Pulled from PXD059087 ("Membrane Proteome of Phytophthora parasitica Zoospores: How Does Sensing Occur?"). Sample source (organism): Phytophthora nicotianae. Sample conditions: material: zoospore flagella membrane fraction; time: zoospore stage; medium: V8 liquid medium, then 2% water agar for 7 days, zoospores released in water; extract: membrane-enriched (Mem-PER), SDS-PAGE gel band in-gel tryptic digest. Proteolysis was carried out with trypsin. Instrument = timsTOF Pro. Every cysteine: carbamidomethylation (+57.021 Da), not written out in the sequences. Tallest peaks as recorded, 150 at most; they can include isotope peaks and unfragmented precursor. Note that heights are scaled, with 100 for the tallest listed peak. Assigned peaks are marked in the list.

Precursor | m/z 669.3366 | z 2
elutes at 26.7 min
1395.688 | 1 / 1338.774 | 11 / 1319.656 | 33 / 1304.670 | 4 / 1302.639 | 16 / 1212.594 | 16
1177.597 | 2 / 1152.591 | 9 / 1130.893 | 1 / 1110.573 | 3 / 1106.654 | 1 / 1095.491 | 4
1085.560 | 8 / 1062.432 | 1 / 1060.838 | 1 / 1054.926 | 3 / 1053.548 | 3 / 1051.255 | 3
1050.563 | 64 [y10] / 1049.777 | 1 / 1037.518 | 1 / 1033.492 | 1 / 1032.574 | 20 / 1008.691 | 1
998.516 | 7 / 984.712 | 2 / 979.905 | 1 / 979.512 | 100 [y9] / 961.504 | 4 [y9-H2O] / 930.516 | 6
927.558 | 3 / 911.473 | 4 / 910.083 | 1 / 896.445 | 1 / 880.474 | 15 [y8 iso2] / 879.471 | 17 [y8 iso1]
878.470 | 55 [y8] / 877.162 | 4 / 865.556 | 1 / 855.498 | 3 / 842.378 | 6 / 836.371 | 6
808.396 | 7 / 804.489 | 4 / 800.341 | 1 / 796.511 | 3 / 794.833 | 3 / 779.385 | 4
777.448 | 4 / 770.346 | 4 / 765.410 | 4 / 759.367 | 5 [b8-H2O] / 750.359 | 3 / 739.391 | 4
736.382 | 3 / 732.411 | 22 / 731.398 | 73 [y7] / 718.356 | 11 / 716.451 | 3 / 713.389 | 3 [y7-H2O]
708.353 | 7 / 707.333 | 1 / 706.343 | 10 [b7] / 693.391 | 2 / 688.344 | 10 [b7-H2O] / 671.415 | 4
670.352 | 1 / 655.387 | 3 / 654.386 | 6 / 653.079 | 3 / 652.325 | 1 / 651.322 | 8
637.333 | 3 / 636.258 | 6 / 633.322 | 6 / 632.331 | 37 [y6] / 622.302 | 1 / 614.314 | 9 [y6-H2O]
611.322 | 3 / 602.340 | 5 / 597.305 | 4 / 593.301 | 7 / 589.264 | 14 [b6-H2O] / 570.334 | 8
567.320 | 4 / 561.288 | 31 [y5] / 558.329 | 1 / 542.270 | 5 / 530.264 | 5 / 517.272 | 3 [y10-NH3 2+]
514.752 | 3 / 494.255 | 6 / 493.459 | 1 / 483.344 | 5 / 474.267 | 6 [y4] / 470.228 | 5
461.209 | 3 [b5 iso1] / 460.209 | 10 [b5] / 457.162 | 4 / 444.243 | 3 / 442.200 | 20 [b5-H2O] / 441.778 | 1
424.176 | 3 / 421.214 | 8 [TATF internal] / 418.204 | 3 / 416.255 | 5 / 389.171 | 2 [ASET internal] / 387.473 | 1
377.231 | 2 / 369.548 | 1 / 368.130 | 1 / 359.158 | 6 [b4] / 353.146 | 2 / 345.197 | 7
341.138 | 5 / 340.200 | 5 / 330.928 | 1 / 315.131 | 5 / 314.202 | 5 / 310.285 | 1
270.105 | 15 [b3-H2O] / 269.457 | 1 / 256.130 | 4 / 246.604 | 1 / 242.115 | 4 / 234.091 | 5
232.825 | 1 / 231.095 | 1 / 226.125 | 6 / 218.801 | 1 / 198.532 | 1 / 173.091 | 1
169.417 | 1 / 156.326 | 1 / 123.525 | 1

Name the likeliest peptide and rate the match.
[+42.0106]-GSTATFVASETPK [0.99]

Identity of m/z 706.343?
The annotation at m/z 706.343 is b7, which stands for the first 7 residues (GSTATFV), charge 1+.